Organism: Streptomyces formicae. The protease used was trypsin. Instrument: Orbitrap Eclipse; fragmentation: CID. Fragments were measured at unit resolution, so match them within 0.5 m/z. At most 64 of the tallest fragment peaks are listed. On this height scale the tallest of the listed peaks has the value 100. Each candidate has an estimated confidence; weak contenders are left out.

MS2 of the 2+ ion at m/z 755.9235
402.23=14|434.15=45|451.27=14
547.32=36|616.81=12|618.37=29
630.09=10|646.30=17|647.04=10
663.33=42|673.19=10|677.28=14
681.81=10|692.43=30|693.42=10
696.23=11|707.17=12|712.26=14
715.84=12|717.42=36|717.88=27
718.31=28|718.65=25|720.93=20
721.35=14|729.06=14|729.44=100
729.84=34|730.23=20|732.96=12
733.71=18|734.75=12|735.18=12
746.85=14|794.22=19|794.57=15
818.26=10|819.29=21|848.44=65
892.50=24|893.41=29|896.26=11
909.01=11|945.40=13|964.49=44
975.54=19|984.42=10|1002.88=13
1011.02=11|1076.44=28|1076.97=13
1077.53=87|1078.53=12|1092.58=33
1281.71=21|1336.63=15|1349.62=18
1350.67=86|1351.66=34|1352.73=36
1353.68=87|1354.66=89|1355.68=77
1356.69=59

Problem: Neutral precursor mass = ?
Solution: 1509.832 Da. Working: subtract the proton mass 1.00728 from the m/z, then multiply by 2.

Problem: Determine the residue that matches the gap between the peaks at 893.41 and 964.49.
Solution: The interval measures 71.08 and matches alanine (A), residue mass 71.04.

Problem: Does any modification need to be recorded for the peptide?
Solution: Yes, list a TMTpro tag on the N-terminus.

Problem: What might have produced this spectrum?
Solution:
* [TMTpro]-EIAVMPFPFR (99%)

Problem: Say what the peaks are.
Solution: y3-NH3 = 402.23, b1 = 434.15, b2 = 547.32, b3 = 618.37, y5-NH3 = 646.30, y5 = 663.33, b4 = 717.42, precursor-H2O++ = 746.85, b5 = 848.44, y7 = 893.41, b6 = 945.40, y8 = 964.49, y9 = 1077.53, y9 13C = 1078.53, b7 = 1092.58, b9 = 1336.63